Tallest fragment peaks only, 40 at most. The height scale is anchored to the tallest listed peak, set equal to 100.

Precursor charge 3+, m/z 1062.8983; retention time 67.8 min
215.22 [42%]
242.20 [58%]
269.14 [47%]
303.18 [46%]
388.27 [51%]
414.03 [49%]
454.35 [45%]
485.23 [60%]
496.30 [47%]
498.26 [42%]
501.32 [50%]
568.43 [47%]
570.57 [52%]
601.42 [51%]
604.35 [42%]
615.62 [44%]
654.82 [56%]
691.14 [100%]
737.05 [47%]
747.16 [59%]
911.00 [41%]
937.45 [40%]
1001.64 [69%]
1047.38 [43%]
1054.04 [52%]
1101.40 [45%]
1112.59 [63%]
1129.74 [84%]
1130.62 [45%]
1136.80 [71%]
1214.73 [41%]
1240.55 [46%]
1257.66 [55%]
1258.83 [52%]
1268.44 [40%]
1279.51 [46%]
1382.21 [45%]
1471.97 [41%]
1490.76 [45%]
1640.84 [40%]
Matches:
  LTAQVASLTSELTTLNATIQQQDQELAGLK with an M+1 precursor [80%]
  another sequence or form [20%]
Explained peaks: {"1129.74": "y10", "1001.64": "y9", "242.20": "y2-H2O", "1257.66": "y11", "1258.83": "y11+i", "388.27": "y4", "501.32": "y5", "1130.62": "y10+i", "1101.40": "b11", "215.22": "b2", "1214.73": "b12 or b23^2", "1471.97": "y13"}

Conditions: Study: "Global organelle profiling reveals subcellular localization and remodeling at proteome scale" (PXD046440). The study's record names Homo sapiens and Human coronavirus OC43. The sample: strain: HEK293; material: cells. Peptides were generated by digestion with trypsin. Acquisition: HCD on Orbitrap Fusion Lumos. Low-resolution MS/MS; allow 0.5 m/z on fragment masses.